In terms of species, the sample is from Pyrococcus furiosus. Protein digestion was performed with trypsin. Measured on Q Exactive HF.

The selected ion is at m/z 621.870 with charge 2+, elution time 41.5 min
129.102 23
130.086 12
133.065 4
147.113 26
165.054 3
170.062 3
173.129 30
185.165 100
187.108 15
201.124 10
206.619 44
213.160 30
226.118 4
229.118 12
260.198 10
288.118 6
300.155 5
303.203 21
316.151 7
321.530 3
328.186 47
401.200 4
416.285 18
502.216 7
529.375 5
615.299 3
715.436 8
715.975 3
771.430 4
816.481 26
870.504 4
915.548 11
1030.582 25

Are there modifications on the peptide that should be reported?
No modifications to list.

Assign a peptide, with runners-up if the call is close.
1. VLDVTGEILGVK | very high

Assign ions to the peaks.
129.102 -> y1-H2O | 130.086 -> y1-NH3 | 147.113 -> y1 | 173.129 -> int. VT-CO | 185.165 -> a2 | 201.124 -> int. VT | 213.160 -> b2 | 229.118 -> int. LD | 288.118 -> int. TGE | 300.155 -> int. GEI | 303.203 -> y3 | 316.151 -> int. DVT | 328.186 -> b3 | 401.200 -> int. TGEI | 416.285 -> y4 | 529.375 -> y5 | 715.436 -> y7 | 816.481 -> y8 | 915.548 -> y9 | 1030.582 -> y10

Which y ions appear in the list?
y1, y3, y4, y5, y7, y8, y9 and y10.

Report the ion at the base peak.
The annotation at m/z 185.165 is a2, which stands for the first 2 residues (VL), charge 1+, minus CO.